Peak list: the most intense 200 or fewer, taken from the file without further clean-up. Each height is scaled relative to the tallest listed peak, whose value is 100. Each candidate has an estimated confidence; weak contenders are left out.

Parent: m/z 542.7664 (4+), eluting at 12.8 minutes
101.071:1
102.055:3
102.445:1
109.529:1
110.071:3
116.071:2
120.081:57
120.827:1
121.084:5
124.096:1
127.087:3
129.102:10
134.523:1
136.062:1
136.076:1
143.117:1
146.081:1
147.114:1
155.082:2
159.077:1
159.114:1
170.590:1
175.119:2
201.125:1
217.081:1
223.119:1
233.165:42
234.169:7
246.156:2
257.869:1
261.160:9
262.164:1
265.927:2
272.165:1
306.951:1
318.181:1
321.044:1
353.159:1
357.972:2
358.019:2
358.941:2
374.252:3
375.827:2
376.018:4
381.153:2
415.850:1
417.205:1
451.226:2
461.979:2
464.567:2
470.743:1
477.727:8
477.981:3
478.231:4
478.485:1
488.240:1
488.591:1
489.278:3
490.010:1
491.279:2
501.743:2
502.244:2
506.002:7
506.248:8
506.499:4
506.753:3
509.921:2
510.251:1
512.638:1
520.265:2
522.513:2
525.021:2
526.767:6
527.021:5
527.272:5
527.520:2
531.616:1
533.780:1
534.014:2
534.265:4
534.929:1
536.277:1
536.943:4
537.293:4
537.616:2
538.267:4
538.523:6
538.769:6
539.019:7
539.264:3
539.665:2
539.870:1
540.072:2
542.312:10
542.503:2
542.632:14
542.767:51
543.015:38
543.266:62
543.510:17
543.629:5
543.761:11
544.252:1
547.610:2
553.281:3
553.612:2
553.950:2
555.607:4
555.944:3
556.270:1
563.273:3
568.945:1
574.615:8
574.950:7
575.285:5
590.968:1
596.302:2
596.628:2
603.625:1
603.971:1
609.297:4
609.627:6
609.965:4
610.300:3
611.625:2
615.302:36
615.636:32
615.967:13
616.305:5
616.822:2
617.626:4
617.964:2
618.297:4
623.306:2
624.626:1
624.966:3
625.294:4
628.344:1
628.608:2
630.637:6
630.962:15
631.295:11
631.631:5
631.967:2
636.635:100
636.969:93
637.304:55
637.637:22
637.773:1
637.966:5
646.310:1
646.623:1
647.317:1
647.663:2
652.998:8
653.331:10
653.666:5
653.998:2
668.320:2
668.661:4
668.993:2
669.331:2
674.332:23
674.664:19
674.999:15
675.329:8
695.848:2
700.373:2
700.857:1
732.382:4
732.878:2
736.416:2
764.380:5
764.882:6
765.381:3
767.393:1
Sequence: FLGEGHHRVQENQM(ox)DKAR - confident, 99%
PTMs: oxidation on M14
Elemental formula: C90H142N32O29S
Monoisotopic mass: 2167.0341 Da
Intensity explained: 63%
Cleavages seen: 12 of 17
Species: Homo sapiens
Order not fixed by the main ion series: R8-N12, Q13-M14
Peak annotations:
ion	m/z
y16+++	636.635
y16+++ isotope	636.969
precursor++++ 2nd isotope	543.266
imm(F)	120.081
y16+++ 2nd isotope	637.304
precursor++++	542.767
a2	233.165
precursor++++ isotope	543.015
y17+++	674.332
y16+++ 3rd isotope	637.637
y17+++ isotope	674.664
y17+++ 2nd isotope	674.999
b2	261.160
y16++++	477.727
y17++++ isotope	506.248
y17+++ 3rd isotope	675.329
y14+++	574.615
y17++++	506.002
y14+++ isotope	574.950
a2 isotope	234.169
precursor-CH4SO++++	526.767
y6	764.380
precursor-CH4SO++++ 2nd isotope	527.272
y14+++ 2nd isotope	575.285
precursor-CH4SO++++ isotope	527.021
imm(F) isotope	121.084
y15+++	617.626
y16++++ 2nd isotope	478.231
y17++++ 2nd isotope	506.499
y15+++ 2nd isotope	618.297
precursor-H2O++++	538.267
y13+++	555.607
y4	489.278
y16++++ isotope	477.981
y3	374.252
imm(H)	110.071
y13+++ isotope	555.944
y17++++ 3rd isotope	506.753
y6 isotope	765.381
imm(E)	102.055
precursor-CH4SO++++ 3rd isotope	527.520
y6-CH4SO	700.373
GEGH internal	381.153
y1	175.119
y15+++ isotope	617.964
y2	246.156
y11++	695.848
y12+++	509.921
y16++++ 3rd isotope	478.485
y12+++ isotope	510.251
b2 isotope	262.164
b3	318.181
imm(Q)	101.071

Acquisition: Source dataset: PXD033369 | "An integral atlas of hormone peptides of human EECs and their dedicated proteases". Material from Homo sapiens was analysed. Lysates: urea lysis, methanol/chloroform peptide extraction; supernatants acidified. Reduction/alkylation, Oasis HLB SPE. Nano-LC C18 (Poroshell 50 cm), 95 min gradient, Orbitrap Exploris 480 DDA, stepped HCD. The sample: genotype: CPE knockout. Measurement was carried out with no protease digestion. Instrument used: Orbitrap Exploris 480.